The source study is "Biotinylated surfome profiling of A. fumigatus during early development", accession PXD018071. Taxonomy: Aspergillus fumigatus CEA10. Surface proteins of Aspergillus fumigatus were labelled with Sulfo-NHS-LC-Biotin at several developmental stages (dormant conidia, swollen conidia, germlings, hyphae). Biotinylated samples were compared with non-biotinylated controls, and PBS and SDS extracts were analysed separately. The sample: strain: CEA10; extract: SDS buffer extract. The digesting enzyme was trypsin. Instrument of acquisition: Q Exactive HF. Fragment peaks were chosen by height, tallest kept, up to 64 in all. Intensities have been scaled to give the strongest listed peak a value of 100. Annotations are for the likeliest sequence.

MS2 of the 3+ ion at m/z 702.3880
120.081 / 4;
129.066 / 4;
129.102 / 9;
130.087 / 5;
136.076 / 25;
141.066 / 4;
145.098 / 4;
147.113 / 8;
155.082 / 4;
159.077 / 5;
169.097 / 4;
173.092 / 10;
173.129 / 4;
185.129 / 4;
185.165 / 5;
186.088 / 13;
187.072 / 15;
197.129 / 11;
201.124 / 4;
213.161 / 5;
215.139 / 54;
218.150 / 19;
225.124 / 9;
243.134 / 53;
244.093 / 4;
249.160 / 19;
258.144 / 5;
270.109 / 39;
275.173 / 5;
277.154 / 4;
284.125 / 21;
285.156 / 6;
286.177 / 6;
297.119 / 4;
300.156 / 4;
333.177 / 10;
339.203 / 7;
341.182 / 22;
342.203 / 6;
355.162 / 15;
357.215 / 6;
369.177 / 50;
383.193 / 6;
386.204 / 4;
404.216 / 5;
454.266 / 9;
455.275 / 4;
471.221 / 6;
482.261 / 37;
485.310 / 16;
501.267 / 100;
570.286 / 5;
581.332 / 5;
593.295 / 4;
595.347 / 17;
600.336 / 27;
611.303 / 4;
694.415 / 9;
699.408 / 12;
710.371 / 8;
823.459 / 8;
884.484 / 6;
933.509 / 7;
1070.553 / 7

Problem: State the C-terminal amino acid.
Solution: Lysine (K)

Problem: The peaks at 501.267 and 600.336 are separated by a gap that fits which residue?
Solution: Delta = 99.069; match: valine (V) (residue mass 99.068).

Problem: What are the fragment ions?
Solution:
147.11	y1
218.15	y2
333.18	y3
404.22	y4
501.27	y5
600.34	y6
699.41	y7
884.48	y9
1070.55	y11
243.13	b2
342.20	b3
611.30	b6
710.37	b7
823.46	b8
129.10	y1-H2O
130.09	y1-NH3
201.12	y2-NH3
386.20	y4-H2O
225.12	b2-H2O
593.30	b6-H2O
215.14	a2
155.08	internal PG
159.08	internal GE-CO
169.10	internal PA
185.17	internal LV-CO
186.09	internal GQ
187.07	internal GE
197.13	internal VP
213.16	internal LV
244.09	internal GEG
270.11	internal PGD
284.13	internal PAD
285.16	internal GQV
355.16	internal PADA
369.18	internal VPGD
383.19	internal VPAD
482.26	internal PGDVI
595.35	internal PGDVII

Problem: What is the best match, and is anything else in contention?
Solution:
1. ELVPGDVIIVGEGQVVPADAK, 99%

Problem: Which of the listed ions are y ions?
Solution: y1, y2, y3, y4, y5, y6, y7, y9 and y11.

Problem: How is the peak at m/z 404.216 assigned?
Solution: The ion y4 accounts for m/z 404.216: the last 4 residues (ADAK), charge 1+.

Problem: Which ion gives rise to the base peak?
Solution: The peak at m/z 501.267 belongs to y5, i.e. the last 5 residues (PADAK), charge 1+.

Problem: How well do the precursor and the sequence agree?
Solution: Since the calculated m/z is 702.3878, the error works out to +0.3 ppm.